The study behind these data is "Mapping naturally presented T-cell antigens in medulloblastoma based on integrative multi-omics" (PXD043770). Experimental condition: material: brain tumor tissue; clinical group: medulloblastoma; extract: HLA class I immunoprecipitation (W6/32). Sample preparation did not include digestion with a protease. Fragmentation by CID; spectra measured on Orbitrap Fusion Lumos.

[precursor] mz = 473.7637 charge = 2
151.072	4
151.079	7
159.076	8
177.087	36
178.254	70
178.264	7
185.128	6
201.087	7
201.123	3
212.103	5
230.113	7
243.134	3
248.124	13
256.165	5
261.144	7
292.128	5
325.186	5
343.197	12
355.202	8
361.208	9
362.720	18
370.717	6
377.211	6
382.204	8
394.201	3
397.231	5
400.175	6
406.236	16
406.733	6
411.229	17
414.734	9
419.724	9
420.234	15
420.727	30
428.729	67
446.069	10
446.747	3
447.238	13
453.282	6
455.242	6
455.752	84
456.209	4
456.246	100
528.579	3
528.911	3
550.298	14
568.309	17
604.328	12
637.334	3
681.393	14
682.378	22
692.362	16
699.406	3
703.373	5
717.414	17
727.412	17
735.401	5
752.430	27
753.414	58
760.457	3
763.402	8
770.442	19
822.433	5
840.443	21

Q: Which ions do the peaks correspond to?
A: {"177.087": "y2 +SA", "248.124": "y3 +A", "361.208": "y4 +I", "604.328": "y6 +KD", "717.414": "y7 +I", "230.113": "b2 +QT", "343.197": "b3 +I", "699.406": "b6 +KDI", "770.442": "b7 +A", "159.076": "y2-18", "212.103": "b2-18", "325.186": "b3-18", "453.282": "b4-18", "568.309": "b5-18", "681.393": "b6-18", "682.378": "b6-17", "752.430": "b7-18", "753.414": "b7-17", "377.211": "b7-17^2", "840.443": "b8-17", "420.234": "b8-18^2", "420.727": "b8-17^2"}

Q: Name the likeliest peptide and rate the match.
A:
#1 QTIKDIASA	0.99